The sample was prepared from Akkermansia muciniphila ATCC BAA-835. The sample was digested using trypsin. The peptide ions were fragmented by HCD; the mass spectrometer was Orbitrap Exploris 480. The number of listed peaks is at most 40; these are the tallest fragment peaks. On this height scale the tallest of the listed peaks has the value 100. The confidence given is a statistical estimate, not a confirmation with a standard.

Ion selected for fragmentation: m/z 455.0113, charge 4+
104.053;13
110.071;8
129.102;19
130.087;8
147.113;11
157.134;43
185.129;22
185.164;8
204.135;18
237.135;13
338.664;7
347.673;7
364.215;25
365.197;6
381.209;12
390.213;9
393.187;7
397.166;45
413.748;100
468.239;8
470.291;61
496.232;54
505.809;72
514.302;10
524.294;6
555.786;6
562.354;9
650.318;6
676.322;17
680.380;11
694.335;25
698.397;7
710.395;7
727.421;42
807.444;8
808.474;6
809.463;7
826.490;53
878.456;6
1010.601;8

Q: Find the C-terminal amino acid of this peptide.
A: The residue is lysine (K).

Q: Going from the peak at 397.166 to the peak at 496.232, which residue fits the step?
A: The step is 99.066; valine (V) has residue mass 99.068 and matches it.

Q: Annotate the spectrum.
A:
| m/z | ion |
|---|---|
| 147.113 | y1 |
| 204.135 | y2 |
| 514.302 | y5 |
| 727.421 | y7 |
| 364.215 | y7 2+ |
| 826.490 | y8 |
| 413.748 | y8 2+ |
| 470.291 | y9 2+ |
| 505.809 | y10 2+ |
| 562.354 | y11 2+ |
| 397.166 | b3 |
| 496.232 | b4 |
| 694.335 | b6 |
| 347.673 | b6 2+ |
| 878.456 | b8 |
| 807.444 | b15 2+ |
| 129.102 | y1-H2O |
| 130.087 | y1-NH3 |
| 710.395 | y7-NH3 |
| 809.463 | y8-NH3 |
| 676.322 | b6-H2O |
| 338.664 | b6-H2O 2+ |
| 468.239 | a4 |
| 157.134 | IA-CO internal |
| 185.129 | IA internal |
| 237.135 | HV internal |
| 104.053 | Imm-M |
| 110.071 | Imm-H |

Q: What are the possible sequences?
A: MQHVPTIAIVGRPNVGK
Posterior probability: 0.99

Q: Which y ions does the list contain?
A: y1, y2, y5, y7, y8, y9, y10 and y11.

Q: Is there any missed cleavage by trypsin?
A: No site was missed.